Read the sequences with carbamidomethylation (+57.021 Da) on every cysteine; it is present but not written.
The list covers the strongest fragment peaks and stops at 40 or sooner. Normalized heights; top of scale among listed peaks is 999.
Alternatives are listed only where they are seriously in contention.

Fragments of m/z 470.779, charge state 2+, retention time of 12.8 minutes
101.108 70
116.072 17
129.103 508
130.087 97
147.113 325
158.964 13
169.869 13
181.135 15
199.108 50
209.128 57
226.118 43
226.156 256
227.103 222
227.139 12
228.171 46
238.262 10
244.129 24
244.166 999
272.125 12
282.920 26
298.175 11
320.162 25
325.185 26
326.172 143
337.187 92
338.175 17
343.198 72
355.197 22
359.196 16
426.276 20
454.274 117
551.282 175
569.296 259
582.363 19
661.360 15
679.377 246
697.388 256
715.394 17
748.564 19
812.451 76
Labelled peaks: y1 +K 147.113, y2 +P 244.166, y3 +D 359.196, y6 +EVK 715.394, y7 +P 812.451, b2 +KP 226.156, b3 +E 355.197, b5 +VK 582.363, b6 +D 697.388, y1-H2O 129.103, y1-NH3 130.087, y2-NH3 227.139, b2-NH3 209.128, b3-H2O 337.187, b3-NH3 338.175, b6-H2O 679.377, a1 101.108, internal PE-CO 199.108, internal PE 227.103, internal VK 228.171, internal KD 244.129, internal PEV 326.172, internal VKD 343.198, internal PEVKD 569.296
Top hit: KPEVKDPK [confident]
Mods: none
Molecular formula: C42H73N11O13
Calculated monoisotopic mass: 939.5389 Da
Backbone bonds with an ion: 6 of 7
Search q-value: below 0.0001
Precursor neutral mass: 939.543 Da
Order taken from the database: V4-K5

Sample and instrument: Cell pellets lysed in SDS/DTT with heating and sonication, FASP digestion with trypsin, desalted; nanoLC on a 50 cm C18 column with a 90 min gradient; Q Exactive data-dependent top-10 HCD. Proteins were cut into peptides with trypsin. Analysis was carried out on Q Exactive.